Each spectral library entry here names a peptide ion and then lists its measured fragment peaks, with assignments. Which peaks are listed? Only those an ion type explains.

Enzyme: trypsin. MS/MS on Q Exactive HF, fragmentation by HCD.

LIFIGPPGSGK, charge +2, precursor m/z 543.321
120.081 56 imm(F)
127.086 12 int(GP-CO)
129.102 27 y1-H2O
130.086 11 y1-NH3
147.112 14 y1
155.081 6 int(GP)
186.123 7 y2-H2O
187.107 3 y2-NH3
199.180 89 a2
204.133 27 y2
227.174 45 b2
233.164 37 int(IF-CO)
252.135 3 int(GPP)
261.159 12 int(IF)
291.165 6 y3
318.181 4 int(FIG)
374.240 15 b3
396.184 3 int(PPGSG)
445.237 16 y5
524.282 6 y6-H2O
581.301 7 y7-H2O
599.312 100 y7
712.397 25 y8
859.463 38 y9
ID confidence: 99%

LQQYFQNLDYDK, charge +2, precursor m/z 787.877
101.071 17 imm(Q)
120.080 32 imm(F)
129.102 49 y1-H2O
130.086 19 y1-NH3
136.075 43 imm(Y)
147.112 22 y1
200.138 9 int(NL-CO)
225.122 53 b2-NH3
228.133 9 int(NL)
242.149 100 b2
244.127 8 y2-H2O
257.123 10 int(QQ)
262.138 26 y2
276.133 14 int(FQ)
370.206 33 b3
425.201 30 y3
439.194 13 int(QYF)
540.229 27 y4
653.310 21 y5
767.351 36 y6
878.385 20 y7-NH3
895.415 24 y7
1042.479 46 y8
1205.536 33 y9
1316.569 33 y10-NH3
1333.596 12 y10
1334.601 15 y10+i
ID confidence: 99%

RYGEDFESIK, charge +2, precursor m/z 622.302
102.056 10 imm(E)
120.081 36 imm(F)
129.102 68 y1-H2O
130.087 72 y1-NH3
136.076 10 imm(Y)
147.113 100 y1
260.196 11 y2
347.229 20 y3
476.272 6 y4
506.237 5 b4
613.296 14 p-H2O²⁺
613.795 18 p-NH3²⁺
768.330 36 b6
869.379 21 a7
897.372 50 b7
956.408 28 a8
966.396 48 b8-H2O
984.406 78 b8
1069.498 50 a9
1087.488 7 y9
1097.489 23 b9
ID confidence: 99%